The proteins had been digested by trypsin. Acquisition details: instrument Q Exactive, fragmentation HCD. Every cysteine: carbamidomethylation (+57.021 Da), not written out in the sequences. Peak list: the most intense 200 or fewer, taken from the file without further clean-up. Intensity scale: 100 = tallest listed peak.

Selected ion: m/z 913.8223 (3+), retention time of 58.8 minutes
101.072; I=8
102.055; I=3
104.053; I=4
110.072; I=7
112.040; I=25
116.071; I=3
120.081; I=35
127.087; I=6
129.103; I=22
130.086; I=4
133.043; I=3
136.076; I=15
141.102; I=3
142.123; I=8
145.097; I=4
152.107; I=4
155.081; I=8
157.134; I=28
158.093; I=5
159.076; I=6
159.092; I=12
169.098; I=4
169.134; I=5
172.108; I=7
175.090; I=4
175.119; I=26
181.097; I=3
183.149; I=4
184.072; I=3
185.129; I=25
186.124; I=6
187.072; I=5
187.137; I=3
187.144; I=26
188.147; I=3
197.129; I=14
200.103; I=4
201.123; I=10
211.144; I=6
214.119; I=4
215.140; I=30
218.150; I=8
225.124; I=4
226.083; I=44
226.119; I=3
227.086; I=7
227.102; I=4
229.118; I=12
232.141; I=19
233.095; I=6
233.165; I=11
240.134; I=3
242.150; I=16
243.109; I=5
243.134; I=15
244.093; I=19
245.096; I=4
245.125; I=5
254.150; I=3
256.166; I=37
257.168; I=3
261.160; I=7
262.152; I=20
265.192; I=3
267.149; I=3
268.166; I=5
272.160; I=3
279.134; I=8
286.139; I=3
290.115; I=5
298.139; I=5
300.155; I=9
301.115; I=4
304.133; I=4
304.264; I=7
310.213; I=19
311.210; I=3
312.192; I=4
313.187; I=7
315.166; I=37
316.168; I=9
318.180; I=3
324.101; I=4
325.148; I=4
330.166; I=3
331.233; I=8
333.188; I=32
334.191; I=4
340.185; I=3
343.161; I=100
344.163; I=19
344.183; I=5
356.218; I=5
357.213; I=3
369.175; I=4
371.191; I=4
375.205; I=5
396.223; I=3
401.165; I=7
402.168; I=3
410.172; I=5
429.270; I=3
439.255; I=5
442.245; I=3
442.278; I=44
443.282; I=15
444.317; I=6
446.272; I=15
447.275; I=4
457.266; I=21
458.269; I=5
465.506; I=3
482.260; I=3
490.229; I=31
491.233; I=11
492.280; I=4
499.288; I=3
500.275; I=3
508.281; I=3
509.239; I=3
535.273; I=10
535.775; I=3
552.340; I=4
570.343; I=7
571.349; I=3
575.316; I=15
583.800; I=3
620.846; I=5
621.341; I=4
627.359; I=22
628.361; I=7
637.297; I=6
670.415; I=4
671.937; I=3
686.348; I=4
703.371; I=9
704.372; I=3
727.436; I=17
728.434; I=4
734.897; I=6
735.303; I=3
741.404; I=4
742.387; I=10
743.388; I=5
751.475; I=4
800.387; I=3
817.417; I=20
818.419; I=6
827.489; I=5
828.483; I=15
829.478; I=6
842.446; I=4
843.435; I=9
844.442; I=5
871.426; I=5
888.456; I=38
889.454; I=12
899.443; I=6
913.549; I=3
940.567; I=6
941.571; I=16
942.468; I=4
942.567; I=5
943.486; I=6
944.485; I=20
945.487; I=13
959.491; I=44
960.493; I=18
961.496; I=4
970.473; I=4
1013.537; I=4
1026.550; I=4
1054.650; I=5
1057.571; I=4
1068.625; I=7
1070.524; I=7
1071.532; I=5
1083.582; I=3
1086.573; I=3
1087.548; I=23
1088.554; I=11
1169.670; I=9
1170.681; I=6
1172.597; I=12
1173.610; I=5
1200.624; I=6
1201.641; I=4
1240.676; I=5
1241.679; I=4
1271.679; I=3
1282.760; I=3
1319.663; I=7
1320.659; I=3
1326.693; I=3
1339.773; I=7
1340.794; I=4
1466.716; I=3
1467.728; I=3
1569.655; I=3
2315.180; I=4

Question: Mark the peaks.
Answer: 101.072 immonium Q, 102.055 immonium E, 158.093 y1-NH3, 175.119 y1, 187.144 a2, 188.147 a2+i, 197.129 b2-H2O, 215.140 b2, 245.125 y2-NH3, 254.150 internal-LAS-H2O, 262.152 y2, 272.160 internal-LAS, 286.139 internal-GDI, 300.155 internal-IDA, 301.115 internal-QGD, 310.213 b3-H2O, 313.187 internal-ALQ, 333.188 y3, 334.191 y3+i, 344.183 internal-TLE, 356.218 internal-LEI, 371.191 internal-ELQ, 401.165 internal-GDID, 402.168 internal-GDID+i, 429.270 a4, 439.255 b4-H2O, 446.272 y4, 447.275 y4+i, 457.266 b4, 458.269 b4+i, 499.288 internal-KELQ, 500.275 internal-EIKE, 535.273 y10-H2O^2, 535.775 y10-H2O^2+i, 552.340 b5-H2O, 570.343 b5, 571.349 b5+i, 575.316 y5, 620.846 b11^2, 621.341 b11^2+i, 686.348 y6-NH3, 703.371 y6, 704.372 y6+i, 734.897 b13^2, 800.387 y7-NH3, 817.417 y7, 818.419 y7+i, 827.489 b7, 842.446 y23^3, 871.426 y8-NH3, 888.456 y8, 889.454 y8+i, 940.567 b8, 942.468 y9-NH3, 959.491 y9, 960.493 y9+i, 961.496 y9+2i, 1068.625 b9, 1070.524 y10-NH3, 1071.532 y10-NH3+i, 1087.548 y10, 1088.554 y10+i, 1200.624 y11, 1240.676 b11, 1241.679 b11+i, 1271.679 y12

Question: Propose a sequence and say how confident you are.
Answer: LTLEIKELQGDIDALQAANQELASR
Confidence: near certain